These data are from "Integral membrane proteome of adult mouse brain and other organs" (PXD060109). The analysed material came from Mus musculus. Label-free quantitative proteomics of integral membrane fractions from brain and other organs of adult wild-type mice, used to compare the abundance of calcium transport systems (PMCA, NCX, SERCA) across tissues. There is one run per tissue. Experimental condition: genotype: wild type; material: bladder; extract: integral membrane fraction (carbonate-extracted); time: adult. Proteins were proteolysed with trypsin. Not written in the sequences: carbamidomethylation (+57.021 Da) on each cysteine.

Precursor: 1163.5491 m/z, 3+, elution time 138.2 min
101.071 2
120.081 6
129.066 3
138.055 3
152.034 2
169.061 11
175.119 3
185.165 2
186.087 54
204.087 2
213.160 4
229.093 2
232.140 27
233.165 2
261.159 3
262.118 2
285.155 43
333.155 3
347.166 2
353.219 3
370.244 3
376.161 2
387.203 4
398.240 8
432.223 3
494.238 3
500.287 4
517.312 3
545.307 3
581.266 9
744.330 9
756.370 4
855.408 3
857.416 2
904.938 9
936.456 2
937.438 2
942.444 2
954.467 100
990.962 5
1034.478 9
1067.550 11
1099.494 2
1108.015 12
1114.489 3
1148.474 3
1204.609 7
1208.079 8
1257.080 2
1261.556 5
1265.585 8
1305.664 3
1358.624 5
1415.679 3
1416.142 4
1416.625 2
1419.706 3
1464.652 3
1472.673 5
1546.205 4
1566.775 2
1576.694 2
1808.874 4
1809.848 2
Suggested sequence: GQVLFNNWDSIFSGDGGQFNTHIPIYSFDGR - very strong, 99%
Mods: none
Formula: C159H222N42O48
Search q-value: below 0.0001
Protein: Collagen alpha-1(XV) chain (Col15a1, O35206)
Location: 1259-1289
Measured neutral mass: 3487.625 Da
Ions assigned:
101.07 → Q immonium
120.08 → F immonium
169.06 → b2-NH3
175.12 → y1
185.17 → int(VL-CO)
186.09 → b2
213.16 → int(VL)
229.09 → int(NN)
232.14 → y2
233.17 → int(LF-CO)
261.16 → int(LF)
262.12 → int(FN)
285.16 → b3
333.16 → int(GQF)
347.17 → y3
370.24 → a4
376.16 → int(FNN)
398.24 → b4
494.24 → y4
517.31 → a5
545.31 → b5
581.27 → y5
744.33 → y6
756.37 → b7-NH3
857.42 → y7
904.94 → y16²⁺
936.46 → y8-H2O
937.44 → y8-NH3
942.44 → b8-NH3
954.47 → y8
990.96 → y18²⁺
1034.48 → y19²⁺
1067.55 → y9
1099.49 → y20-NH3²⁺
1108.02 → y20²⁺
1204.61 → y10
1208.08 → y22²⁺
1257.08 → y23-NH3²⁺
1265.59 → y23²⁺
1305.66 → y11
1358.62 → y24²⁺
1419.71 → y12
1472.67 → y26²⁺
1546.21 → y27²⁺
1566.78 → y13
1808.87 → y16